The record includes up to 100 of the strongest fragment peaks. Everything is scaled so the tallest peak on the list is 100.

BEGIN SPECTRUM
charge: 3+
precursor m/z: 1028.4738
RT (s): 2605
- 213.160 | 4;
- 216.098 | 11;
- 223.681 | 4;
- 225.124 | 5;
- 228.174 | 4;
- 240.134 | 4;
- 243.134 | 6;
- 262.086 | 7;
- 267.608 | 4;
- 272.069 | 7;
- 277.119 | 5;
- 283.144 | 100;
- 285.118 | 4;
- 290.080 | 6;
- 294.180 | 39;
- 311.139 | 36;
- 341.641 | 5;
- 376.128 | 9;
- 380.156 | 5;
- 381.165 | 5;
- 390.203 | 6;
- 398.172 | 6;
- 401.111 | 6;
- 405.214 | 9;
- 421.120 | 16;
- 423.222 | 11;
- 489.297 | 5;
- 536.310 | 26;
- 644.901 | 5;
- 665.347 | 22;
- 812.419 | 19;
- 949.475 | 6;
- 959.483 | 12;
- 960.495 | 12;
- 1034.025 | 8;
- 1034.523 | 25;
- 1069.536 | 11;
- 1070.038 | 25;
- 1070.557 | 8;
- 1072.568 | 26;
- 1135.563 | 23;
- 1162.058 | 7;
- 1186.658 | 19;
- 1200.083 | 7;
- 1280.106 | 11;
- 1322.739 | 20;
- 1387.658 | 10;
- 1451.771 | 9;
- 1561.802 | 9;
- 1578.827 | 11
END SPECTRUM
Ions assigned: 294.18 = y2 +FK, 423.22 = y3 +E, 536.31 = y4 +I, 665.35 = y5 +E, 812.42 = y6 +F, 959.48 = y7 +F, 1072.57 = y8 +L, 1578.83 = y12, 1034.03 = y16++, 1069.54 = y17++ +A, 311.14 = b2 +FY, 398.17 = b3 +S, 405.21 = y3-H2O, 1561.80 = y12-NH3, 380.16 = b3-H2O, 283.14 = a2, 216.10 = int(SQ), 225.12 = int(EI-H2O), 243.13 = int(EI), 262.09 = int(C(+57.02)T), 272.07 = int(C(+57.02)E-H2O), 277.12 = int(FE), 290.08 = int(C(+57.02)E), 376.13 = int(SQC(+57.02)), 390.20 = int(FEI), 421.12 = int(C(+57.02)EM), 960.50 = y7 M+1, 1070.04 = y17++ M+1
Likeliest peptide: FYSQC(+57.02)EMAC(+57.02)TNIQQHLLFFEIEFK, 0.99
Calculated monoisotopic mass: 3082.4027 Da
Bonds covered: 12 of 23
Precursor neutral mass: 3082.400 Da

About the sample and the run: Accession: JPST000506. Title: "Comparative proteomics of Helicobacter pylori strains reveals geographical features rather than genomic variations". Sample conditions: organism: Helicobacter pylori. Enzyme: trypsin.